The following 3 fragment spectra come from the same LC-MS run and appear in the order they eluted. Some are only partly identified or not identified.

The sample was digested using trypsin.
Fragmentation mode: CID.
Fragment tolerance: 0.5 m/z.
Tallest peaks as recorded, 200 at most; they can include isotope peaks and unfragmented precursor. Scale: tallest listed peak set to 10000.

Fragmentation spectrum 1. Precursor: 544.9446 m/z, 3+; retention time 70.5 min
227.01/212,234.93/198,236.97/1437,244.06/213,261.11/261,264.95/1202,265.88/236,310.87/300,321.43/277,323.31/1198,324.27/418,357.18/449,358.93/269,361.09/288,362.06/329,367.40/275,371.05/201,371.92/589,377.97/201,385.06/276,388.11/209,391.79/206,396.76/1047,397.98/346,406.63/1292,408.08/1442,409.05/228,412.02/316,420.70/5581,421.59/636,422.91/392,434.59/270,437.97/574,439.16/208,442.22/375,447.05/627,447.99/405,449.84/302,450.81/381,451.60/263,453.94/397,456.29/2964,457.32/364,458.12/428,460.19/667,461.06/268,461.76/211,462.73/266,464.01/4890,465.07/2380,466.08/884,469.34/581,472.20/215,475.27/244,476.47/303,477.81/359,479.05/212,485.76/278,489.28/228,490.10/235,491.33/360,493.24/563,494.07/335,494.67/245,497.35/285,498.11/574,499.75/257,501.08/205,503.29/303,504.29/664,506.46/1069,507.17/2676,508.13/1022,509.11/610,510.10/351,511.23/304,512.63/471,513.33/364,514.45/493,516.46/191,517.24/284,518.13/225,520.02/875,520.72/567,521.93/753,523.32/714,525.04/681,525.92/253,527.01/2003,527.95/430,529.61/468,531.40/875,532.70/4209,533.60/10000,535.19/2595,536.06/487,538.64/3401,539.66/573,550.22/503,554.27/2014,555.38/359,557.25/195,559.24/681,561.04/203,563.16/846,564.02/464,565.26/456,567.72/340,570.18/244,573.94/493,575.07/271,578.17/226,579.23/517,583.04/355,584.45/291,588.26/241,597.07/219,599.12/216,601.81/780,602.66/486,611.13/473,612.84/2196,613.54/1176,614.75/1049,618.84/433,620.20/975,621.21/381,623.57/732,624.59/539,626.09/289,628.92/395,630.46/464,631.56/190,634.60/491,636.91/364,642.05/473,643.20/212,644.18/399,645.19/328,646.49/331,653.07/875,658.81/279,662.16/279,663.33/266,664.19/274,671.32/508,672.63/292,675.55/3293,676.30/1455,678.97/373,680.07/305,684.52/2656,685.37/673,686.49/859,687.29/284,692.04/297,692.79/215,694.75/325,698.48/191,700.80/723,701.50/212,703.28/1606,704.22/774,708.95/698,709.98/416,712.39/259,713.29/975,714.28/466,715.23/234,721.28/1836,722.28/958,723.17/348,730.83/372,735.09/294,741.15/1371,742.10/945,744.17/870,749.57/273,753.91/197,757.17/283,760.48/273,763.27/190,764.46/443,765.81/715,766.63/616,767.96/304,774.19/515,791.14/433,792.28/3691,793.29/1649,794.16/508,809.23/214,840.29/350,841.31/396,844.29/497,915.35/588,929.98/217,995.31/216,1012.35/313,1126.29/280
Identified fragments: y3 +FNK at 408.08, y4 +V at 507.17, y5 +L at 620.20, y6 +T at 721.28, y7 +A at 792.28, y7^2+ at 396.76, y12^2+ at 684.52, b2 +TY at 264.95, b3 +F at 412.02, b6 +TNN at 741.15, b7 +V at 840.29, b7^2+ at 420.70, b8^2+ +A at 456.29, b9 +T at 1012.35, b9^2+ at 506.46, b10^2+ +L at 563.16, b11^2+ +V at 612.84, b12^2+ +F at 686.49, y6-H2O at 703.28, b10-H2O^2+ at 554.27, a2 at 236.97, parent-H2O^3+ at 538.64, y3 iso1 at 409.05, y4 iso1 at 508.13, y5 iso1 at 621.21, y6 iso1 at 722.28, y7 iso1 at 793.29
Peptide call: TYFTNNVATLVFNK picked at isotope +1 - moderate, 65%; alternatively TYFTN(deam)NVATLVFNK - very low, 10%; alternatively TYFTNN(deam)VATLVFNK - very low, 10%

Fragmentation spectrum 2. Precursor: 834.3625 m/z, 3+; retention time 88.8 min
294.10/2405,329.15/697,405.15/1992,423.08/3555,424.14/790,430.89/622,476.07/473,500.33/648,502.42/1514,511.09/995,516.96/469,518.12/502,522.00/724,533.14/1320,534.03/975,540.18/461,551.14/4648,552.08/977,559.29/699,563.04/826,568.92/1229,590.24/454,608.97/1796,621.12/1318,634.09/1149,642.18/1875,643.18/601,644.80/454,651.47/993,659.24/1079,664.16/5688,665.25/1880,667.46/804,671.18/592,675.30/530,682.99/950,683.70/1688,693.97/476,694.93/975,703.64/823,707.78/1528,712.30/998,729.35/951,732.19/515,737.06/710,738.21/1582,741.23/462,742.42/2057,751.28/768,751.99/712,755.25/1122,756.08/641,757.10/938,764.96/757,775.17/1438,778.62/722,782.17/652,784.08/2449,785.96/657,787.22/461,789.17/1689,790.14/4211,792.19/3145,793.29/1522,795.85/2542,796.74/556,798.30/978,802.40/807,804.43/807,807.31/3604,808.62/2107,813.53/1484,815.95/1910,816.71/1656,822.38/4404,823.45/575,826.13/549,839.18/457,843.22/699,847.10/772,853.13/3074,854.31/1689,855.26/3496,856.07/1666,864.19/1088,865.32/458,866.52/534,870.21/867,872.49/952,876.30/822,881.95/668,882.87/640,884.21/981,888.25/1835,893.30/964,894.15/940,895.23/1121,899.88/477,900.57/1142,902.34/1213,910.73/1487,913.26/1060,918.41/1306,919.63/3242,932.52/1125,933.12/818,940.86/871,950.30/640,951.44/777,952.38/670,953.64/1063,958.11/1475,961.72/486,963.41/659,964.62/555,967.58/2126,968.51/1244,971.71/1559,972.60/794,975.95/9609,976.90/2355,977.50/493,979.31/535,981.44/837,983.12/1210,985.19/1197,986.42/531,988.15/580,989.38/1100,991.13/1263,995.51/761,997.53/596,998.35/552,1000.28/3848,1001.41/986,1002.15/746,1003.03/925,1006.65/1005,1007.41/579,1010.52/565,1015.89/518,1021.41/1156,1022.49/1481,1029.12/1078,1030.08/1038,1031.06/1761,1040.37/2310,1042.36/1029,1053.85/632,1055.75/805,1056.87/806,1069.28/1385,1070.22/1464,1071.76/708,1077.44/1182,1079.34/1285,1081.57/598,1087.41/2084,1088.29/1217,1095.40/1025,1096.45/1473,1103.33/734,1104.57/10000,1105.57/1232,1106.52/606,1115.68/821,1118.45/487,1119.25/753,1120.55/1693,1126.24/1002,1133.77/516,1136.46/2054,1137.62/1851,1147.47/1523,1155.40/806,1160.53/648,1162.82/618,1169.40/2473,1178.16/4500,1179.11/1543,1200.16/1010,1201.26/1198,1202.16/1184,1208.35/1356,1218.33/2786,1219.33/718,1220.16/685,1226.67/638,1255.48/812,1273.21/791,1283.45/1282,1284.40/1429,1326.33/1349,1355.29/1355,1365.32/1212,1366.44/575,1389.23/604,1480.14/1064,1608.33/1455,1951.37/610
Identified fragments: y2 +FK at 294.10, y3 +E at 423.08, y4 +Q at 551.14, y5 +I at 664.16, y6 +Q at 792.19, y7 +T at 893.30, y8 +Q at 1021.41, y8^2+ at 511.09, y9 +D at 1136.46, y10 +F at 1283.45, y10^2+ at 642.18, y11^2+ +M at 707.78, y12^2+ +S at 751.28, b4 at 329.15, b9 at 853.13, b10 +F at 1000.28, b12 +SM at 1218.33, b13 +F at 1365.32, b16^2+ +DQT at 855.26, b17^2+ +Q at 919.63, b18^2+ +I at 975.95, b20^2+ +QE at 1104.57, b21^2+ +F at 1178.16, y4-H2O at 533.14, y7-NH3 at 876.30, y9-H2O at 1118.45, b8-NH3 at 737.06, b9-H3PO4 at 755.25, b10-H3PO4 at 902.34, b11-H2O at 1069.28, b15-H2O^2+ at 795.85, b17-H3PO4^2+ at 870.21, b11 or y18^2+ at 1087.41, y3 iso1 at 424.14, y4 iso1 at 552.08, y5 iso1 at 665.25, b9-H3PO4 iso1 at 756.08, y6 iso1 at 793.29, b9 iso1 at 854.31, b10 iso1 at 1001.41, y9 iso1 at 1137.62, b12 iso1 at 1219.33, b13 iso1 at 1366.44
Peptide call: AGAEGS(ph)SNVFSMFDQTQIQEFK - low, 50%; alternatively AGAEGSS(ph)NVFSMFDQTQIQEFK - low, 45%
These differ only in where the modification sits.

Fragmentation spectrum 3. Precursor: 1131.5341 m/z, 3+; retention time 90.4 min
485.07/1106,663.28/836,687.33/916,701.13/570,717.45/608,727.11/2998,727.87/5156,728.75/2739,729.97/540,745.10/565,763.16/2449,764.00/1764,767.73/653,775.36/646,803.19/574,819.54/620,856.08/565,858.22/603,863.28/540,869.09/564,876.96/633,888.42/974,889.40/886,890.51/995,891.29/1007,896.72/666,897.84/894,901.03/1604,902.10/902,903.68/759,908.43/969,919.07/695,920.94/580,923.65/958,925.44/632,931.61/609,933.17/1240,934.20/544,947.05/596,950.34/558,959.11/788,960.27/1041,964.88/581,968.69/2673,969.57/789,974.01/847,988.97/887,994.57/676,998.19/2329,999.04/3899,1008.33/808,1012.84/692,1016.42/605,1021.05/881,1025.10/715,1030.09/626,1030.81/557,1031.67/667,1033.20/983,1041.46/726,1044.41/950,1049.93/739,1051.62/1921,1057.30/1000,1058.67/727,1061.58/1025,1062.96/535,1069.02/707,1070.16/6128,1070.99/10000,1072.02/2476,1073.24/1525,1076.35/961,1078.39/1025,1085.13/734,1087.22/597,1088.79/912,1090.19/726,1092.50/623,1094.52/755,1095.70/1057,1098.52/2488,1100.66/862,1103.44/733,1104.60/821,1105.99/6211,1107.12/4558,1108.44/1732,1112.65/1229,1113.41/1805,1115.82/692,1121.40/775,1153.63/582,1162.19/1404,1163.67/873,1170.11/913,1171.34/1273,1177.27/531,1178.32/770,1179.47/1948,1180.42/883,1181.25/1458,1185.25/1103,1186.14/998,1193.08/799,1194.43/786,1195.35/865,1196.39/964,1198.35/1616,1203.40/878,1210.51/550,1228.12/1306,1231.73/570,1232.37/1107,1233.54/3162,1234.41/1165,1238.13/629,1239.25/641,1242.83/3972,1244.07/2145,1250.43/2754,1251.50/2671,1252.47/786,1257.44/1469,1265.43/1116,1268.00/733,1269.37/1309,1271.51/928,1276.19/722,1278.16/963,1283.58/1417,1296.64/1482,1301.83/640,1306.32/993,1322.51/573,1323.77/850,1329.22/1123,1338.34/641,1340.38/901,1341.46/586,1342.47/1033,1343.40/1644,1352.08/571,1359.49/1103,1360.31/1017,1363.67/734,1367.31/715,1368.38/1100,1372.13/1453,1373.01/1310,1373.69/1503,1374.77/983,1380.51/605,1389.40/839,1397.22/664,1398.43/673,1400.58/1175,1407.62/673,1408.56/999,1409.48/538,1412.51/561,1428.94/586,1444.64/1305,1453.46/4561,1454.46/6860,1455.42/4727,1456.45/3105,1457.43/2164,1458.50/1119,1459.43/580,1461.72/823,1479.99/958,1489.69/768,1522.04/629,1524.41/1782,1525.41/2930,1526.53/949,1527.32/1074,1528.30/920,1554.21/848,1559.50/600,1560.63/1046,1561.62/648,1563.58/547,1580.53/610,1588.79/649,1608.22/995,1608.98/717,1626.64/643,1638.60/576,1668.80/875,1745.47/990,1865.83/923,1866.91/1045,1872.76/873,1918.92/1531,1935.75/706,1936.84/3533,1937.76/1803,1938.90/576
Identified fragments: y5 at 485.07, y17 at 1865.83, y20^2+ +MTL at 1105.99, y22^2+ +C(cam)L at 1242.83, b8 at 908.43, b25^2+ at 1454.46, y17 iso1 at 1866.91
Peptide call: MWDVSTGMC(cam)LMTLVGHDN(deam)WVRGVLFHSGGK picked at isotope +1 - very low, 30%